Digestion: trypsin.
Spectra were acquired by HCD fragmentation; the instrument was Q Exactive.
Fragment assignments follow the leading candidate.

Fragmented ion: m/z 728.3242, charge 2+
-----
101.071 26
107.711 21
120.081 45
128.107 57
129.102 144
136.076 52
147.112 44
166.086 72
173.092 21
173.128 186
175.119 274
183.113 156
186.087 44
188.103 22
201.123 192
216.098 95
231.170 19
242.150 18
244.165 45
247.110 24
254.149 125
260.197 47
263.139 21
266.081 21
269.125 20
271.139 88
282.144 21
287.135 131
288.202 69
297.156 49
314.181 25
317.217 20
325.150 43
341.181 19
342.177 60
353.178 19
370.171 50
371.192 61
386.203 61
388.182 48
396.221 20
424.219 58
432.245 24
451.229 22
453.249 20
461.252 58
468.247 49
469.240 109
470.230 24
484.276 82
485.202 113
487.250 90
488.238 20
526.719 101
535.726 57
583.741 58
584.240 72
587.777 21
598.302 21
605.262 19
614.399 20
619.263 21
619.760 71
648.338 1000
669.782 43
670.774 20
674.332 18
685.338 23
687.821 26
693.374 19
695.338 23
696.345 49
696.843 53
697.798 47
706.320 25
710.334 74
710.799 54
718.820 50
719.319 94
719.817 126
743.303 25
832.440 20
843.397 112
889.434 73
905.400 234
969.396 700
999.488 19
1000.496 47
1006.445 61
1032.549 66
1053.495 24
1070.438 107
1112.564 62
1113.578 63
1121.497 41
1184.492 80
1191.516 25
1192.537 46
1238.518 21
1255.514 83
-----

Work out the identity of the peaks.
969.396 is y7, 175.119 is y1, 905.400 is y7-CH4SO, 201.123 is b2, 173.128 is a2, 183.113 is b2-H2O, 287.135 is y2-NH3, 719.817 is precursor-NH3²⁺, 254.149 is b3-H2O, 485.202 is y7²⁺, 469.240 is b5-H2O, 1070.438 is y8, 526.719 is y8-H2O²⁺, 216.098 is internal NT, 719.319 is precursor-H2O²⁺, 487.250 is b5, 1255.514 is y10, 1184.492 is y9, 584.240 is y9-H2O²⁺ 13C, 386.203 is b4, 1006.445 is y8-CH4SO, 583.741 is y9-H2O²⁺, 535.726 is y8²⁺, 136.076 is imm Y, 388.182 is internal TANT, 244.165 is a3, 186.087 is internal AN, 669.782 is y11-H2O²⁺, 743.303 is y5, 695.338 is b7-H2O, 188.103 is internal NT-CO, 173.092 is internal TA, 619.263 is y10-H2O²⁺

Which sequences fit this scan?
{"VTANTPEEM(+15.99)YER": 0.99}

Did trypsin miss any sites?
No, none.

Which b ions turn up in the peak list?
b2, b4 and b5.